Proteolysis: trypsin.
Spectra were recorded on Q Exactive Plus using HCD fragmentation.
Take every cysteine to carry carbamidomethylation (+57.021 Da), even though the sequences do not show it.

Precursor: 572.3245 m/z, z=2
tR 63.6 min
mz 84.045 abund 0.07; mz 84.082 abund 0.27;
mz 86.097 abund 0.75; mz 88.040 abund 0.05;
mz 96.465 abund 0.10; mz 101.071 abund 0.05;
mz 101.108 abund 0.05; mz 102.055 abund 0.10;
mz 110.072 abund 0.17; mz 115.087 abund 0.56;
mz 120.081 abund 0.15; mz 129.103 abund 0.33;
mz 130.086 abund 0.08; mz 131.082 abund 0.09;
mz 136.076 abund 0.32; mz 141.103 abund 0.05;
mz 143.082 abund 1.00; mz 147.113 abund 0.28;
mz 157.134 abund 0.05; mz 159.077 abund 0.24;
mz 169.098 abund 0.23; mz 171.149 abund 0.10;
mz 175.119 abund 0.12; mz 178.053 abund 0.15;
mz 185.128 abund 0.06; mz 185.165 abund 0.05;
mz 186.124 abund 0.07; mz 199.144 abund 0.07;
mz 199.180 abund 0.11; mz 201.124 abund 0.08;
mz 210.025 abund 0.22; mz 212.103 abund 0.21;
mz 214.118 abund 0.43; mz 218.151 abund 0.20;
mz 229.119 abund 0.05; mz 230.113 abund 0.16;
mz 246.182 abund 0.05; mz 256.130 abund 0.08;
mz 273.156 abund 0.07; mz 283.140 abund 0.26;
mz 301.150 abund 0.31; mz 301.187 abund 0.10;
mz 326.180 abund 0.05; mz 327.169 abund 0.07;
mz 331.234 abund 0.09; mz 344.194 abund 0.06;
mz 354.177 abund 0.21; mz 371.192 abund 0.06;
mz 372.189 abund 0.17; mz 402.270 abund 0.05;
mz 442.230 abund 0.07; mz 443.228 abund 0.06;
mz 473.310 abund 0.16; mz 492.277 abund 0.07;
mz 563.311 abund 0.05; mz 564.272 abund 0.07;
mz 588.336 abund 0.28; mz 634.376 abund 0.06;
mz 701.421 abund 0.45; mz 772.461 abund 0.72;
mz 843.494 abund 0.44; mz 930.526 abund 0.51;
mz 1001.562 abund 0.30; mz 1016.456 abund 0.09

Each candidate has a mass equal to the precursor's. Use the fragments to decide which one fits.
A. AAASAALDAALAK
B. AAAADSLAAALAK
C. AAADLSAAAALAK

(A)

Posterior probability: 0.99
Fragment ions: 147.11 [y1], 218.15 [y2], 331.23 [y3], 402.27 [y4], 473.31 [y5], 588.34 [y6], 701.42 [y7], 772.46 [y8], 843.49 [y9], 930.53 [y10], 1001.56 [y11], 143.08 [b2], 214.12 [b3], 301.15 [b4], 372.19 [b5], 443.23 [b6], 129.10 [y1-18], 130.09 [y1-17], 201.12 [y2-17], 492.28 [y11-18(2+)], 283.14 [b4-18], 354.18 [b5-18], 115.09 [a2], 186.12 [a3], 273.16 [a4], 344.19 [a5], 563.31 [parent-18(2+)], 131.08 [int. AS-28], 157.13 [int. AL-28], 159.08 [int. AS], 185.13 [int. AL], 212.10 [int. AAS-18], 229.12 [int. LD], 230.11 [int. AAS], 371.19 [int. AALD], 84.08 [imm. K-17], 86.10 [imm. L/I], 88.04 [imm. D], 101.11 [imm. K]